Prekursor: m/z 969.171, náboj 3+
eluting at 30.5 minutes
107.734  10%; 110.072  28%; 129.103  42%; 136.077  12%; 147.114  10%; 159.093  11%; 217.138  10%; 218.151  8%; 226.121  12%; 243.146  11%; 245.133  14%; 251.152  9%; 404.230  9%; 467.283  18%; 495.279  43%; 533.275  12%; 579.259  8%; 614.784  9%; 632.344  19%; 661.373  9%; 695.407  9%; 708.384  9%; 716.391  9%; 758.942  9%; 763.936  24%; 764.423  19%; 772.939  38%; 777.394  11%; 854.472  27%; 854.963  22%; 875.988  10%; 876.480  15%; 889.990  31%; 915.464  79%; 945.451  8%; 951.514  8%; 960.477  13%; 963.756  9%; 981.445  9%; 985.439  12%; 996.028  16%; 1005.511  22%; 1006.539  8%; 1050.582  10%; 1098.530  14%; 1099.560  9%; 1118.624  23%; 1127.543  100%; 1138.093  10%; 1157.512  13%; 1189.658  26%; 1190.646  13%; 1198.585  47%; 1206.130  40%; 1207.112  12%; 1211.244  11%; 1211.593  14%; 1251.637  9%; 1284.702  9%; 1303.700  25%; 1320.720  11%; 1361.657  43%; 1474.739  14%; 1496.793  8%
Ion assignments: 147.11 [y1], 218.15 [y2], 404.23 [y3], 533.28 [y4], 632.34 [y5], 915.46 [y8], 1127.54 [y10], 1198.59 [y11], 1361.66 [y12], 1474.74 [y13], 1206.13 [y22(2+)], 245.13 [b2], 495.28 [b4], 876.48 [b8], 1005.51 [b9], 1118.62 [b10], 1189.66 [b11], 1303.70 [b12], 716.39 [b13(2+)], 772.94 [b14(2+)], 854.47 [b15(2+)], 889.99 [b16(2+)], 996.03 [b18(2+)], 1251.64 [b23(2+)], 129.10 [y1-H2O], 763.94 [b14-H2O(2+)], 764.42 [b14-NH3(2+)], 217.14 [a2], 467.28 [a4], 243.15 [NK internal], 251.15 [IH internal], 110.07 [imm H], 136.08 [imm Y], 159.09 [imm W]
First choice: MIIHPGQVELANKLYAPDPADVEWAK (very strong)
Mods: none | Bond coverage: 17 of 25 | From protein: Citrate lyase beta subunit-like (DEACI_2824, A0A8S0XZ75) | Taxon: Acididesulfobacillus acetoxydans | Precursor neutral mass: 2904.491 Da | Stretches of unproven order: M1-I2, I3-H4, P5-V8, P17-D18, P19-D21

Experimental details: Sample source (organism): Acididesulfobacillus acetoxydans. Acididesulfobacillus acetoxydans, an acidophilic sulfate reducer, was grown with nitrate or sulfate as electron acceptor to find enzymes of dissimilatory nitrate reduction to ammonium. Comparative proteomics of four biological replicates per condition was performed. Experimental condition: strain: DSM 29876; material: cells; medium: anoxic basal medium with glycerol and yeast extract; time: mid-exponential phase; treatment: nitrate as electron acceptor (20 mM nitrate). Digestion enzyme: trypsin. Data were collected with HCD fragmentation on Orbitrap Exploris 480.